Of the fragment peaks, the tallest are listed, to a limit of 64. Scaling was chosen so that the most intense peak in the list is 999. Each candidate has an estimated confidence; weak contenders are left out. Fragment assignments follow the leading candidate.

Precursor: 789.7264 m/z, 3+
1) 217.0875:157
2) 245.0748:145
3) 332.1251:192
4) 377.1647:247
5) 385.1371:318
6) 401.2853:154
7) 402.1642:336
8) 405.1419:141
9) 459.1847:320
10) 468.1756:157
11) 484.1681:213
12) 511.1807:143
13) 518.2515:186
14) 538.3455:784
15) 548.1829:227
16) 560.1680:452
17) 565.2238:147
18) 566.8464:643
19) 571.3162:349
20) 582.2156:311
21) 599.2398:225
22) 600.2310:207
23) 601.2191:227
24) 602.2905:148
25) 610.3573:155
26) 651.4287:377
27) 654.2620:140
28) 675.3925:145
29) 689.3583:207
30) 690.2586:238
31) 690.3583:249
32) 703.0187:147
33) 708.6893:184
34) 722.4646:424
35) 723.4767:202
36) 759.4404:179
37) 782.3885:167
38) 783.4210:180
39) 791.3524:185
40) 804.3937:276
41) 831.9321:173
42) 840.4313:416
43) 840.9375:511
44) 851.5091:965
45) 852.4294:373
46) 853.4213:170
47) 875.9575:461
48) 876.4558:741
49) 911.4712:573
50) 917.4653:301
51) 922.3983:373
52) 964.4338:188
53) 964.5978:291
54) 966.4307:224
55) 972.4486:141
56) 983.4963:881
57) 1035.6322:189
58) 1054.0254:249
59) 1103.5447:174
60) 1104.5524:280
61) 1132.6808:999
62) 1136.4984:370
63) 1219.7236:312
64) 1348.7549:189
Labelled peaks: 401.2853 is y3 +LLR; 538.3455 is y4 +H; 651.4287 is y5 +I; 722.4646 is y6 +A; 851.5091 is y7 +E; 964.5978 is y8 +I; 1035.6322 is y9 +A; 1132.6808 is y10 +P; 566.8464 is y10²⁺; 1219.7236 is y11 +S; 610.3573 is y11²⁺; 1348.7549 is y12 +E; 840.4313 is y15²⁺ +DSE; 875.9575 is y16²⁺ +A; 911.4712 is y17²⁺ +A; 983.4963 is y19²⁺ +GS; 245.0748 is b2 +DE; 402.1642 is b3 +R(+0.98); 459.1847 is b4 +G; 831.9321 is y15-NH3²⁺; 385.1371 is b3-NH3; 599.2398 is b6-H2O; 600.2310 is b6-NH3; 840.9375 is y15²⁺ isotope; 876.4558 is y16²⁺ isotope
Likeliest peptide: DER(+0.98)GSAADSEESPAIEAIHLLR, 90%
Mods: citrullination on R3 | Chemical formula: C98H159N29O39 | Theoretical neutral mass: 2366.1350 Da | Error: +9.4 ppm | Cleavages seen: 16 of 21 | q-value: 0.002 | Source protein: Delta-aminolevulinic acid dehydratase (ALAD, P13716) | Species: Homo sapiens | Observed mass: 2366.157 Da | Residues whose order the peaks leave open: D1-E2, D8-E10, L20-R22

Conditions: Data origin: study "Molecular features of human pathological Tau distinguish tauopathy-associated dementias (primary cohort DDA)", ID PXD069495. Origin (species): Homo sapiens. Experimental condition: material: cerebral cortex; clinical group: Alzheimer disease; extract: sarkosyl-insoluble fraction. The sample was digested using trypsin. Spectra were acquired on timsTOF Pro.